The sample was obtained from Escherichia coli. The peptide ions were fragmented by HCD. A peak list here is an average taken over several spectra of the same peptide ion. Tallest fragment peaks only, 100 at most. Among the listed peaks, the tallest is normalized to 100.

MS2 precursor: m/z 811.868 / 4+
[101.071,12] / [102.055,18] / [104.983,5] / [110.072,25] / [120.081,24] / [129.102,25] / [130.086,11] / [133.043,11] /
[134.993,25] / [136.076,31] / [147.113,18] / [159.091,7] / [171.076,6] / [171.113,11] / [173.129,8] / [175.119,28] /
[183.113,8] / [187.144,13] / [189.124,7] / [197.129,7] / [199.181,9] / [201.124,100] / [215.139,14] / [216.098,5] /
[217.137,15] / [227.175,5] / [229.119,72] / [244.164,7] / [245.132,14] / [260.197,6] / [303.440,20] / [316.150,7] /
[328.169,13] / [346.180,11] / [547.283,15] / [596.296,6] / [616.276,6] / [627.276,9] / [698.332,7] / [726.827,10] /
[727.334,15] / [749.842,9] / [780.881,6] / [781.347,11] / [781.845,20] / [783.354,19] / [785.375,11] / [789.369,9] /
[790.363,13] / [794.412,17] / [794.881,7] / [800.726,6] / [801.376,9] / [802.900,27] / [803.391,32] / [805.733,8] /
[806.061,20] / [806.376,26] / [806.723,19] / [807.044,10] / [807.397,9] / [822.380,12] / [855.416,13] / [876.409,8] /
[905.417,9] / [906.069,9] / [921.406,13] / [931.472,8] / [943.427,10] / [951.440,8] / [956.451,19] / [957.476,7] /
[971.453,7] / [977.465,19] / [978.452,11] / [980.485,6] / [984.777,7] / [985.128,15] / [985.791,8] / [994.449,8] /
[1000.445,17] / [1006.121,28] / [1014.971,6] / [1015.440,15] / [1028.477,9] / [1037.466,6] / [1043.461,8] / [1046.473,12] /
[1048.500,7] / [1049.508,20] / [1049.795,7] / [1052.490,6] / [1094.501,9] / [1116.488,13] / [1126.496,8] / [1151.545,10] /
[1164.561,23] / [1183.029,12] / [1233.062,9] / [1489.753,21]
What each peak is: 175.119 y1, 1015.440 y8, 1116.488 y9, 627.276 y10++, 790.363 y13++, 921.406 y15++, 1046.473 y17++, 1126.496 y18++, 1183.029 y19++, 876.409 y21+++, 905.417 y22+++, 943.427 y23+++, 1006.121 y25+++, 229.119 b2, 316.150 b3, 781.347 b7, 985.791 b25+++, 951.440 y8-CH4SO, 1052.490 y9-CH4SO, 781.845 y13-NH3++, 1037.466 y17-H2O++, 1094.501 y18-CH4SO++, 201.124 a2, 101.071 Imm-Q, 102.055 Imm-E, 110.072 Imm-H, 120.081 Imm-F, 133.043 Imm-C(cam), 136.076 Imm-Y
Suggested sequence: VESTNSYVLC(+57.02)HLFDQPTHTSAM(+15.99)FIC(+57.02)DR
Confidence: 99%
Modified residues: carbamidomethylation on C10, oxidation on M22 and carbamidomethylation on C25
Matched intensity: 39%
Bond coverage: 16 of 26
Taxon: Escherichia coli